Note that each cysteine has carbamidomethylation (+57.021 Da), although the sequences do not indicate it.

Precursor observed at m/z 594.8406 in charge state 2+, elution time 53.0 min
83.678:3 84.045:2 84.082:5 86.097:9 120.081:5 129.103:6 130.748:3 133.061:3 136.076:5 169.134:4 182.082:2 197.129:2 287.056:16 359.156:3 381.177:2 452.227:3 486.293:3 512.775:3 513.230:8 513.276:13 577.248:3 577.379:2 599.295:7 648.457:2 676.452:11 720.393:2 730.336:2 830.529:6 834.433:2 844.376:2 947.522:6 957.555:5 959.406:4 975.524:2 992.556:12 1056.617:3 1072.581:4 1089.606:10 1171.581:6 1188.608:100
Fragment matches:
133.061 y1
359.156 y3
513.230 y5
992.556 y9
1089.606 y10
197.129 b2
676.452 b6
830.529 b8
1056.617 b10
975.524 y9-NH3
1072.581 y10-NH3
169.134 a2
648.457 a6
381.177 internal PGPE
577.379 internal PPRLL
84.045 immonium E-H2O
86.097 immonium L/I
Shortlist:
1. VPPRLLPGPEN - 0.99
Formula: C54H89N15O15
Calculated mass: 1187.6663 Da
Precursor error: +0.3 ppm
Bond coverage: 5 of 10
Species: Homo sapiens
Neutral mass: 1187.667 Da
Order not fixed by the main ion series: P3-L6, P7-G8, P9-E10

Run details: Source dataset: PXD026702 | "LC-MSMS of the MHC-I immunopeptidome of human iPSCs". Species: Homo sapiens. Sample details: strain: Fibro-iPSC; material: cells; treatment: untreated; extract: MHC class I immunoprecipitation (W6/32). The spectra come from peptides that were not subjected to protease digestion. Instrument for these spectra: Q Exactive HF.